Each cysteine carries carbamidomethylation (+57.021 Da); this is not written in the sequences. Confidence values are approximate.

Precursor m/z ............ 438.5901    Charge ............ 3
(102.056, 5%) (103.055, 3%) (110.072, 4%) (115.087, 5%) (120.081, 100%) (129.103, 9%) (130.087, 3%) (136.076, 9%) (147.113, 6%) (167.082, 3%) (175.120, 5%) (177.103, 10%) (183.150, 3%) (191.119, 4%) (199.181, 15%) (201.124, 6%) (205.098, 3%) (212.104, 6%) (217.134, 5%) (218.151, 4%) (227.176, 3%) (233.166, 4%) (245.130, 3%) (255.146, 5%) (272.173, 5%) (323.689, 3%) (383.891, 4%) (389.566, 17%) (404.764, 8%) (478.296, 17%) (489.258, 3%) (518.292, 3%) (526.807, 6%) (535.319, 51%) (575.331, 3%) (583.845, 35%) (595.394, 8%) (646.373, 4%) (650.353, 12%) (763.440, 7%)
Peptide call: FPNFGRPILPR
Estimated probability: 99%
Elemental formula: C63H96N18O13 | Calculated monoisotopic mass: 1312.7404 Da | Precursor error: +6.1 ppm | Matched intensity: 75% | Backbone bonds with an ion: 7 of 10 | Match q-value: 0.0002 | Observed mass: 1312.748 Da | Stretches of unproven order: G5-R6, P7-L9
Fragment assignments: 120.081 is F immonium, 175.120 is y1, 177.103 is int(FG-CO), 199.181 is int(IL-CO), 205.098 is int(FG), 212.104 is int(PN), 217.134 is a2, 227.176 is int(IL), 245.130 is b2, 255.146 is y2-NH3, 272.173 is y2, 389.566 is y10+++, 404.764 is y7++, 478.296 is y8++, 526.807 is y9-NH3++, 535.319 is y9++, 575.331 is y10-NH3++, 583.845 is y10++, 595.394 is y5

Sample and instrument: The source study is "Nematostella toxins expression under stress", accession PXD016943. The sample was sourced from Nematostella vectensis. The sample: material: whole polyps (3 females pooled); strain: North Carolina population; treatment: control (20 °C, normal conditions). The enzyme used for digestion was trypsin. Data were collected with HCD fragmentation on Q Exactive.